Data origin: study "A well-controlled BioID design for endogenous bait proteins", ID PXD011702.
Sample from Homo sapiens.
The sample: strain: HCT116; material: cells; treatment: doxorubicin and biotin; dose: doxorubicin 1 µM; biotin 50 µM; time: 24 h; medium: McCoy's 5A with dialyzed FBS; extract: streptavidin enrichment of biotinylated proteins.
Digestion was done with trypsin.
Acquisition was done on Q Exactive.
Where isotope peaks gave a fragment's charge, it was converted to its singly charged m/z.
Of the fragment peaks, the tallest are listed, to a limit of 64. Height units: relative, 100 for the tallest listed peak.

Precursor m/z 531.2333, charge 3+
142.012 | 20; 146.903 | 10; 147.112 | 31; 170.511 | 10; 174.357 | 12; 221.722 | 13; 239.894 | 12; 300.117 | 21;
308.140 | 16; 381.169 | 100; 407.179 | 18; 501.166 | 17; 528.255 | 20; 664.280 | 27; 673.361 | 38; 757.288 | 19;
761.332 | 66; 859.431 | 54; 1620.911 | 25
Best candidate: KFDHESSPGTDEDK (confidence 90%)
Modifications: none
Molecular formula: C66H98N18O28
Calculated mass: 1590.6798 Da
From protein: Peptidyl-prolyl cis-trans isomerase G (PPIG, Q13427)
Position in protein: 739-752
Organism: Homo sapiens
Peak labels: 147.112: y1 | 381.169: y7++ | 407.179: b7-H2O++ | 528.255: b4 | 664.280: y6 | 761.332: y7